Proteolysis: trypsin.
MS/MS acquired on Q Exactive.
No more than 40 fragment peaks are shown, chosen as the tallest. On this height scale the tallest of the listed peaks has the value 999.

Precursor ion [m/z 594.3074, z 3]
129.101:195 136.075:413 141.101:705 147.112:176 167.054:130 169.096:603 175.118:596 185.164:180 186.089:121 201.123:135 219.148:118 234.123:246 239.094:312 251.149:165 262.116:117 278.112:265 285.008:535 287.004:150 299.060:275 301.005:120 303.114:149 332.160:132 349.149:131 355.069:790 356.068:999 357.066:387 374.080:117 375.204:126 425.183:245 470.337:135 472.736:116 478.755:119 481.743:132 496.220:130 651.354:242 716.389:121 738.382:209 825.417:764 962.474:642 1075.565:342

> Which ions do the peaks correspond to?
y1 +R at 175.118; y5 at 651.354; y6 +S at 738.382; y7 +S at 825.417; y8 +H at 962.474; y8++ at 481.743; y9 +L at 1075.565; b2 +PA at 169.096; b3 +Y at 332.160; b8++ at 478.755; y8-H2O++ at 472.736; a2 at 141.101; int NF-CO at 234.123; int LH at 251.149; int NF at 262.116; int YN at 278.112; int AYN at 349.149; int NFI at 375.204; int YNF at 425.183; int AYNF at 496.220; imm Y at 136.075

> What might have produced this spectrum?
PAYNFILHSSPLHER
Reliability: firm, 99%
Other contenders: none found

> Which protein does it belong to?
Galactose-1-phosphate uridylyltransferase (galT, A0A0K2GGP8), residues 274 to 288.